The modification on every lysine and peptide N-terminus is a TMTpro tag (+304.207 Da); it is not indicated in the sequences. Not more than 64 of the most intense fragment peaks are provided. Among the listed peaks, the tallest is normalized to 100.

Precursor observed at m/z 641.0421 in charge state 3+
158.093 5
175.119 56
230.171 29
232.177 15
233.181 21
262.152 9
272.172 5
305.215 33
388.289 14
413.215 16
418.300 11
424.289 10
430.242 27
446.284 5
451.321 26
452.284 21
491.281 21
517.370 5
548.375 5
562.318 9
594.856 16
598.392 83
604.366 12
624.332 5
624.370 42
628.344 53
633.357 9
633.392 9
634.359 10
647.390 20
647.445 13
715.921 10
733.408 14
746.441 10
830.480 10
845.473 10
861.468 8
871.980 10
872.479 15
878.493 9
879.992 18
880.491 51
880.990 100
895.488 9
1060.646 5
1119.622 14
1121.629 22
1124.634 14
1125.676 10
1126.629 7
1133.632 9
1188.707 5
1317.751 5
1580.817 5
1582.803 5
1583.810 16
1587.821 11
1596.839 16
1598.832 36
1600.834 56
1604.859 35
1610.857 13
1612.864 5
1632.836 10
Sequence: GEIEQKPTPASR (99%)
Molecular formula: C71[13C]14H143N19[15N]4O26; Intensity explained: 28%; Bond coverage: 8 of 11; Protein match: FERM, ARHGEF and pleckstrin domain-containing protein 1 (Farp1, F8VPU2); Position in protein: 2-13; Protein's organism: Mus musculus; Residues whose order the peaks leave open: G1-E2, P7-T8, P9-A10
Peak labels: y1 = 175.119; y6 = 628.344; cleaved tag = 305.215; y4 = 430.242; b2 = 491.281; b6²⁺ = 647.390; y8²⁺ = 594.856; y4-NH3 = 413.215; b4 = 733.408; b3 = 604.366; b8²⁺ = 746.441; b10²⁺ = 830.480; y10²⁺ = 715.921; y2 = 262.152; b5 = 861.468; y8 = 1188.707; y9 = 1317.751; y7 = 1060.646; y1-NH3 = 158.093

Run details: Sample origin: Mus musculus. Experimental condition: run type: fraction series; material: liver; fraction: 31. Protease for the digest: trypsin. The mass spectrometer used was Orbitrap Exploris 480, with HCD as the fragmentation method.